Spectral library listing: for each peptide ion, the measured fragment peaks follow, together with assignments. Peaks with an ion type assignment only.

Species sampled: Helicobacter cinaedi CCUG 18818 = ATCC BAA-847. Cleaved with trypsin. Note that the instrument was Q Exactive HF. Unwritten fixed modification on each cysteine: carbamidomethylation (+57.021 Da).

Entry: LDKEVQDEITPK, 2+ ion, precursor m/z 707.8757
(129.102; 100) (y1-18)
(130.086; 12) (y1-17)
(147.113; 28) (y1)
(201.124; 11) (a2)
(226.155; 19) (y2-18)
(229.118; 13) (b2)
(244.131; 13) (int. DK)
(244.166; 88) (y2)
(345.215; 27) (y3)
(468.245; 18) (b4-18)
(486.255; 28) (b4)
(585.325; 20) (b5)
(593.819; 35) (y10^2)
(651.329; 16) (y11^2)
(702.361; 18) (y6)
(830.422; 31) (y7)
(929.495; 48) (y8)
(1040.532; 21) (y9-18)
(1058.536; 44) (y9)
Confidence: 99%

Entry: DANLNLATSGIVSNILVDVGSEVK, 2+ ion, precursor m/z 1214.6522
(159.076; 13) (a2)
(187.072; 21) (b2)
(200.139; 16) (int. NL-28)
(228.134; 37) (int. NL)
(246.181; 19) (y2)
(301.114; 62) (b3)
(342.177; 13) (int. NLN)
(386.203; 16) (a4)
(414.195; 31) (b4)
(462.257; 17) (y4)
(511.213; 30) (b5-17)
(519.278; 75) (y5)
(528.241; 23) (b5)
(618.346; 72) (y6)
(624.298; 35) (b6-17)
(641.325; 62) (b6)
(695.335; 36) (b7-17)
(712.360; 30) (b7)
(733.372; 100) (y7)
(796.383; 14) (b8-17)
(832.442; 44) (y8)
(945.524; 50) (y9)
(1058.604; 12) (y10)
(1259.687; 64) (y12)
(1358.750; 57) (y13)
(1528.855; 36) (y15)
(1615.883; 29) (y16)
(1716.941; 28) (y17)
(1717.934; 34) (y17 iso1)
(1787.989; 21) (y18)
Confidence: 99%

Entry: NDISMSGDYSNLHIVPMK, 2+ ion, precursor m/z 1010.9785
(147.113; 18) (y1)
(201.106; 16) (int. PM-28)
(201.122; 13) (int. IS)
(202.082; 21) (a2)
(229.099; 14) (int. PM)
(230.077; 96) (b2)
(278.153; 19) (y2)
(326.135; 9) (b3-17)
(343.162; 49) (b3)
(375.206; 100) (y3)
(412.183; 36) (b4-18)
(413.164; 10) (b4-17)
(430.194; 22) (b4)
(474.274; 34) (y4)
(724.416; 19) (y6)
(1038.577; 10) (y9)
(1201.648; 13) (y10)
(1373.688; 18) (y12)
(1434.591; 11) (b13)
(1460.722; 28) (y13)
(1591.771; 11) (y14)
Confidence: 99%